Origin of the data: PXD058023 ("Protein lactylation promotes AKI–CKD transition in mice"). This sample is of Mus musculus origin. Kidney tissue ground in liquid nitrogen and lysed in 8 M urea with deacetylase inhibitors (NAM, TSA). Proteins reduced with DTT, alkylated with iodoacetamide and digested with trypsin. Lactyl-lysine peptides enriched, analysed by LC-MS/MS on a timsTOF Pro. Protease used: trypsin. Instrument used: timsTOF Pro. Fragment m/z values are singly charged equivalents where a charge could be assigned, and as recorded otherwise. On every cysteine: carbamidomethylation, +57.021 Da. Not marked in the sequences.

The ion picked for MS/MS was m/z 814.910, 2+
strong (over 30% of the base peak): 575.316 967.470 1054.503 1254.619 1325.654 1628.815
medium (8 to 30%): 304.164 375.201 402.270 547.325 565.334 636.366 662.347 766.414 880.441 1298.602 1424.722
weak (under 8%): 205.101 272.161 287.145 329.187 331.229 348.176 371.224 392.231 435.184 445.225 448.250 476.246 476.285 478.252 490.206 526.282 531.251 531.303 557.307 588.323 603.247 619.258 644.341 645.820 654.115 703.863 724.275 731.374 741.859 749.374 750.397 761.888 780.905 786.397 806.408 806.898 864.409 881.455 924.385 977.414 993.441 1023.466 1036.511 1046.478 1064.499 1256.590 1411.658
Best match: GFVAK[Lactyl]SSDEAYAIAK - 75%
Measured neutral mass: 1627.805 Da
Explained peaks: 331.229 = y3 | 402.270 = y4 | 565.334 = y5 | 636.366 = y6 | 880.441 = y8 | 967.470 = y9 | 1054.503 = y10 | 1254.619 = y11 | 1325.654 = y12 | 1424.722 = y13 | 786.397 = y14(2+) | 205.101 = b2 | 304.164 = b3 | 375.201 = b4 | 575.316 = b5 | 662.347 = b6 | 749.374 = b7 | 864.409 = b8 | 993.441 = b9 | 1064.499 = b10 | 1298.602 = b12 | 1411.658 = b13 | 741.859 = b14(2+) | 703.863 = y13-H2O(2+) | 557.307 = b5-H2O | 644.341 = b6-H2O | 731.374 = b7-H2O | 1046.478 = b10-H2O | 547.325 = a5 | 806.408 = prec-NH3(2+) | 1628.815 = prec | 272.161 = internal AK[Lactyl] | 435.184 = internal EAYA